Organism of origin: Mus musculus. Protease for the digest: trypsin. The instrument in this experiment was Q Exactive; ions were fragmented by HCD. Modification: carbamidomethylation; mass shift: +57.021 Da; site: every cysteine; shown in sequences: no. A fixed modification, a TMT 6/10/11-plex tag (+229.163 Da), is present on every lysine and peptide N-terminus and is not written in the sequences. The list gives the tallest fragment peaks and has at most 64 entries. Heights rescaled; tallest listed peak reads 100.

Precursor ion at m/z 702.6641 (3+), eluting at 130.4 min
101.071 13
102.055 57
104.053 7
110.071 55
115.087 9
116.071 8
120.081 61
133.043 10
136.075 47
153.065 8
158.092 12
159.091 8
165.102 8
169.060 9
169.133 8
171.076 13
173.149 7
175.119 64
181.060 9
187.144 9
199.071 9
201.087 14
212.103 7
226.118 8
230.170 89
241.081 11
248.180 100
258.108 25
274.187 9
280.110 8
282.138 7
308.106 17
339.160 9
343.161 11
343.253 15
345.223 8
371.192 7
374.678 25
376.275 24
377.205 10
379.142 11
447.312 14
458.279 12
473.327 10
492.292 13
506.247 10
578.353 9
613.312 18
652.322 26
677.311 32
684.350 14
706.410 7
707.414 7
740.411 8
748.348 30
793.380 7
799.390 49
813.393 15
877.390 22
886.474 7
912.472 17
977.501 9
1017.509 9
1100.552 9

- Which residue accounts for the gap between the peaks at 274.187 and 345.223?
  The interval measures 71.036 and matches alanine (A), residue mass 71.037.

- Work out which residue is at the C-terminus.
  Arginine, i.e. R.

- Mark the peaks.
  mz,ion
175.119,y1
274.187,y2
345.223,y3
492.292,y4
652.322,y5
799.390,y6
912.472,y7
1100.552,y9
377.205,b1
506.247,b2
677.311,b4
748.348,b5
877.390,b6
158.092,y1-NH3
613.312,b4-CH4SO
684.350,b5-CH4SO
813.393,b6-CH4SO
379.142,internal-CFA
102.055,imm(E)
104.053,imm(M)
120.081,imm(F)
133.043,imm(C(cam))
230.170,cleaved tag

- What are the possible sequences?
  M[Oxidation]EGNAEESTLFCFAVR
ID confidence: 99%

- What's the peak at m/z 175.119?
  At m/z 175.119 the ion is y1, which denotes the last residue (R), charge 1+.